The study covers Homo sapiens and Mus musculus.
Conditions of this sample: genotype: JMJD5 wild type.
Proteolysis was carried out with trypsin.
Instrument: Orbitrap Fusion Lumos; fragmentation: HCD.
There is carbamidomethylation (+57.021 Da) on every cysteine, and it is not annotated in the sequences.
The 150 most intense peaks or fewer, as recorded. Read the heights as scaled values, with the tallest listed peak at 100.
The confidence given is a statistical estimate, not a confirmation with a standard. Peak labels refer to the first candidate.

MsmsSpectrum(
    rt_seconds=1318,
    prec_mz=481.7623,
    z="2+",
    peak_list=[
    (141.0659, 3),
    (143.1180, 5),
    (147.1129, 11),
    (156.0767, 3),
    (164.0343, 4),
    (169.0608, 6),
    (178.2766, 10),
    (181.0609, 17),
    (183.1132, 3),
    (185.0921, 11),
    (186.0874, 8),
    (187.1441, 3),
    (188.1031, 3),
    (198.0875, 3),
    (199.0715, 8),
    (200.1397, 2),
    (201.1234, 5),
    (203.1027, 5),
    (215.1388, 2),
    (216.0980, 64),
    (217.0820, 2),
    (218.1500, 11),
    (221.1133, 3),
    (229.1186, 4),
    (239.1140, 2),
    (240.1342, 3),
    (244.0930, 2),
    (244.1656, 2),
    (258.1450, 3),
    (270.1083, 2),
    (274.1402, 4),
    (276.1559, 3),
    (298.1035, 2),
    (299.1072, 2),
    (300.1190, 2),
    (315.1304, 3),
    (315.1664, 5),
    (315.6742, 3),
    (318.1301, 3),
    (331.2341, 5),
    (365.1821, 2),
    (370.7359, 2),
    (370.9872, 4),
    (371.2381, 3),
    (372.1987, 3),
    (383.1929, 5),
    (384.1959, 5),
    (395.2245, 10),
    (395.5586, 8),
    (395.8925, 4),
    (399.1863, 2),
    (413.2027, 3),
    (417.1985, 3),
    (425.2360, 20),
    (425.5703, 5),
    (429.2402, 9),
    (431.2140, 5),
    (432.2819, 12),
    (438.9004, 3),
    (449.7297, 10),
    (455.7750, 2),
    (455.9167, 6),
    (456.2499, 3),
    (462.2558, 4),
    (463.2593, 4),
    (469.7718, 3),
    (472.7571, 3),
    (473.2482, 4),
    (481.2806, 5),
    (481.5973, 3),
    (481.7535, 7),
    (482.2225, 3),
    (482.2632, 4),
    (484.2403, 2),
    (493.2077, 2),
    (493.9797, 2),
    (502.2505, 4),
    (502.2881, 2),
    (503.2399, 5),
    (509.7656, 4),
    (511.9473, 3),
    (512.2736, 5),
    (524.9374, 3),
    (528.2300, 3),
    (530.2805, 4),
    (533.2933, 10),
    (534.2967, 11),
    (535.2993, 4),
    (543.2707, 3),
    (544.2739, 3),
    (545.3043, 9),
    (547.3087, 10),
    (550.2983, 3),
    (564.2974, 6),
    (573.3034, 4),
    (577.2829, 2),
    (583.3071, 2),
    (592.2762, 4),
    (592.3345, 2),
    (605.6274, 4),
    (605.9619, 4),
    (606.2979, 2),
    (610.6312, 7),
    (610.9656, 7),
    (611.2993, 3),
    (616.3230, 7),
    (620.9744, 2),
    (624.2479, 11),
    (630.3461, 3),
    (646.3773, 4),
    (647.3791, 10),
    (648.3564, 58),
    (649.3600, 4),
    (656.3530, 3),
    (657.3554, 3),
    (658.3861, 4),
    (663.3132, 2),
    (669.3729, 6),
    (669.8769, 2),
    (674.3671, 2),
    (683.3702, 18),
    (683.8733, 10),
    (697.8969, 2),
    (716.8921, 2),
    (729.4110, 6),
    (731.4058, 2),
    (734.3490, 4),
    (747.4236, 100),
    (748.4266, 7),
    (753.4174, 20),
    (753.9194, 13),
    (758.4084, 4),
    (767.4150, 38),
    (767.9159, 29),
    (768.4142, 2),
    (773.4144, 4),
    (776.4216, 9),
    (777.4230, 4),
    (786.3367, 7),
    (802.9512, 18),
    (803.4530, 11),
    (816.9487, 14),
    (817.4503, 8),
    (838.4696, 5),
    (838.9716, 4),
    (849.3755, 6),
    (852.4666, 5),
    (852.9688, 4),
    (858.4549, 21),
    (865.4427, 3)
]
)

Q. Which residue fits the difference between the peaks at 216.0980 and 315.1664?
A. A gap of 99.0684 fits valine (V), residue mass 99.0684.

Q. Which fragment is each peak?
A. 147.1129 y1, 218.1500 y2, 331.2341 y3, 432.2819 y4, 547.3087 y5, 648.3564 y6, 747.4236 y7, 216.0980 b2, 315.1664 b3, 200.1397 y2-H2O, 201.1234 y2-NH3, 530.2805 y5-NH3, 630.3461 y6-H2O, 315.6742 y6-H2O++, 729.4110 y7-H2O, 858.4549 y8-NH3, 429.2402 y8-H2O++, 198.0875 b2-H2O, 199.0715 b2-NH3, 399.1863 b4-NH3, 188.1031 a2, 472.7571 parent-H2O++, 473.2482 parent-NH3++, 187.1441 internal TL-CO, 215.1388 internal TL, 217.0820 internal TD, 300.1190 internal TDT-H2O, 318.1301 internal TDT, 417.1985 internal VTDT, 431.2140 internal TDTL, 649.3600 y6 13C, 748.4266 y7 13C

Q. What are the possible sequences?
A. SQVTDTLAK
Confidence in the match: 99%
Lower-ranked matches: n/a
Apparently also in the isolation window: ANELASVEK [z=2] - 186.0874 b2, 276.1559 y2, 315.1304 b3, 462.2558 y4, 533.2933 y5, 646.3773 y6